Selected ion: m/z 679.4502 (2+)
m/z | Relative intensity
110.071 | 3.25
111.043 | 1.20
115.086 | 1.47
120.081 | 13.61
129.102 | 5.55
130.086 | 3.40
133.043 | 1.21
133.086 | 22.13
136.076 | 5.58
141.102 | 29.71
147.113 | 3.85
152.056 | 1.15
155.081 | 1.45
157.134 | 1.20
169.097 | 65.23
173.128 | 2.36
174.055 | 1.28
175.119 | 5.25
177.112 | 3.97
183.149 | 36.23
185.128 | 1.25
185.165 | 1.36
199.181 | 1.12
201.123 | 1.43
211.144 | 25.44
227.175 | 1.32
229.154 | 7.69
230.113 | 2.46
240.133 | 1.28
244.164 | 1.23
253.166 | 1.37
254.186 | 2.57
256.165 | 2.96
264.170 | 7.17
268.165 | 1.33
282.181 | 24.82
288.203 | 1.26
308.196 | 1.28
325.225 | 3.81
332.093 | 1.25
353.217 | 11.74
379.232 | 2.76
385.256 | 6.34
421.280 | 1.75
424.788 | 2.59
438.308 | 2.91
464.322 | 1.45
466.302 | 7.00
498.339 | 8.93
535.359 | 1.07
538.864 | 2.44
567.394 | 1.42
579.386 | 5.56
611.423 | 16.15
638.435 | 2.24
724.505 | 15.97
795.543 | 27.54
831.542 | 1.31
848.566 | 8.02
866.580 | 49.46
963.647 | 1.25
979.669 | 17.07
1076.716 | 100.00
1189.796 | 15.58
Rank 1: APLPLAALLLRPL (0.99)
Chemical formula: C66H116N16O14
Calculated mass: 1356.8857 Da
Precursor error: +0.1 ppm
Explained intensity: 75%
Bonds covered: 10 of 12
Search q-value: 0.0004
Peptide ends: one end was not made by the enzyme
Matched peaks: 141.10 a(2) | 157.13 int(LA-28) | 169.10 b(2) | 185.13 int(LA) | 199.18 int(LL-28) | 211.14 y(2)-18 | 227.18 int(LL) | 229.15 y(2) | 254.19 a(3) | 256.17 int(LAA) | 264.17 b(3)-18 | 282.18 b(3) | 308.20 int(PLP) | 353.22 int(PLAA) | 379.23 b(4) | 385.26 y(3) | 421.28 int(PLPL) | 466.30 int(PLAAL) | 498.34 y(4) | 538.86 y(10)^2 | 579.39 int(PLAALL) | 611.42 y(5) | 724.51 y(6) | 795.54 y(7) | 866.58 y(8) | 979.67 y(9) | 1076.72 y(10) | 1189.80 y(11)

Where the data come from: Organisms in this study: Spodoptera frugiperda and Trichoplusia ni. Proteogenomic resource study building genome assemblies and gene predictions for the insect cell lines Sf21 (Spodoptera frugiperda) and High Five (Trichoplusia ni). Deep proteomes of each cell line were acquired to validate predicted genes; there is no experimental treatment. Conditions of this sample: strain: Sf21; material: cells; extract: tryptic peptides, high pH reversed-phase prefractionated; method: MaxQuant Andromeda peak list, HCD FTMS. Digestion was done with trypsin. These are deconvoluted peaks, so an ion of higher charge, the precursor included, can appear at its 1+ m/z.